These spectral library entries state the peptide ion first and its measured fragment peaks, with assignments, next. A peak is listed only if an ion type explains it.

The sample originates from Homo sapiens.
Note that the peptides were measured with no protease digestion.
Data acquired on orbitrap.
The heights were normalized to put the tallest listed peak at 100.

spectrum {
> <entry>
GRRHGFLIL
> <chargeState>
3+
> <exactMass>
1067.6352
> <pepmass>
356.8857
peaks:
110.071 ... 4 <immonium H>
120.081 ... 6 <immonium F>
132.102 ... 18 <y_1>
227.175 ... 2 <y_2-H2O>
547.285 ... 9 <b_5-NH3>
564.308 ... 9 <b_5>
683.384 ... 53 <a_6>
694.353 ... 15 <b_6-NH3>
711.380 ... 37 <b_6>
796.470 ... 100 <a_7>
807.437 ... 5 <b_7-NH3>
824.464 ... 26 <b_7>
}
Assignment confidence: almost certain, 99%

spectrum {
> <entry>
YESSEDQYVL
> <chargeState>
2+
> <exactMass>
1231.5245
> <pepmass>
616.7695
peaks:
132.102 ... 19 <y_1>
136.076 ... 100 <immonium Y>
217.082 ... 4 <internal ES>
231.171 ... 9 <y_2>
244.093 ... 10 <internal DQ>
265.119 ... 12 <a_2>
293.113 ... 12 <b_2>
332.109 ... 4 <internal SED>
362.134 ... 4 <b_3-H2O>
380.145 ... 4 <b_3>
419.140 ... 6 <internal SSED>
449.166 ... 4 <b_4-H2O>
578.209 ... 6 <b_5-H2O>
596.219 ... 6 <b_5>
711.246 ... 7 <b_6>
821.295 ... 4 <b_7-H2O>
839.306 ... 5 <b_7>
}
Assignment confidence: almost certain, 99%

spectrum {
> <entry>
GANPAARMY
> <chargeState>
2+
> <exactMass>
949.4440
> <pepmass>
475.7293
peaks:
129.066 ... 11 <b_2>
136.076 ... 7 <immonium Y>
141.102 ... 5 <internal PA-CO>
169.097 ... 6 <internal PA>
182.081 ... 3 <y_1>
186.087 ... 3 <internal AN>
240.135 ... 4 <internal PAA>
243.109 ... 3 <b_3>
396.235 ... 4 <internal PAAR>
469.223 ... 4 <y_3>
540.259 ... 19 <y_4>
611.297 ... 43 <y_5>
691.323 ... 3 <y_6-NH3>
708.349 ... 100 <y_6>
}
Assignment confidence: almost certain, 99%

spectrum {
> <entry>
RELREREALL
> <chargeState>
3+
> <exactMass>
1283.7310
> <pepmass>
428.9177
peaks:
132.102 ... 19 <y_1>
286.151 ... 10 <b_2>
823.453 ... 10 <b_6-NH3>
886.509 ... 13 <y_7>
941.527 ... 24 <a_7>
952.494 ... 61 <b_7-NH3>
969.521 ... 20 <b_7>
999.593 ... 18 <y_8>
1012.563 ... 15 <a_8>
1023.532 ... 54 <b_8-NH3>
1040.557 ... 9 <b_8>
1136.616 ... 15 <b_9-NH3>
1284.737 ... 100 <precursor>
}
Assignment confidence: almost certain, 99%